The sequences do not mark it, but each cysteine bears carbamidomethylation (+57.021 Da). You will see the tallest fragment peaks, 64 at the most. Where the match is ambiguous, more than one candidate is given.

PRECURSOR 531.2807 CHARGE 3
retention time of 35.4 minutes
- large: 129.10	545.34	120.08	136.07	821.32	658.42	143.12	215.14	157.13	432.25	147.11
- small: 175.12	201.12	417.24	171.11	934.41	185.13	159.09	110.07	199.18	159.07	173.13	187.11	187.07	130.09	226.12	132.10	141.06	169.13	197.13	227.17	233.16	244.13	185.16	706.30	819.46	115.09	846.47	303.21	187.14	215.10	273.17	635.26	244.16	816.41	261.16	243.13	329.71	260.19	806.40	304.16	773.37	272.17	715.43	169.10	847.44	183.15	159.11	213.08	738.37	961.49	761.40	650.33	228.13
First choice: ADDKFEDLILERK (prob. 99%)
Calculated monoisotopic mass: 1590.8253 Da
Share of listed intensity explained: 43%
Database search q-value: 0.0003
Measured neutral mass: 1590.820 Da
Stretches of unproven order: A1-D2, D3-E6
Marked peaks: [(120.08, "F immonium"), (129.10, "y1-H2O"), (130.09, "y1-NH3"), (147.11, "y1"), (159.07, "a2"), (187.07, "b2"), (273.17, "y4^2"), (303.21, "y2"), (329.71, "y5^2"), (432.25, "y3"), (545.34, "y4"), (658.42, "y5"), (706.30, "b6"), (821.32, "b7"), (934.41, "b8")]

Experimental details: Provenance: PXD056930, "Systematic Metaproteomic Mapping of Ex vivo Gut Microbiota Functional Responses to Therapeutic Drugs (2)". Proteins were proteolysed with trypsin. The fragmentation method was HCD, and the measurements were made on Orbitrap Exploris 480.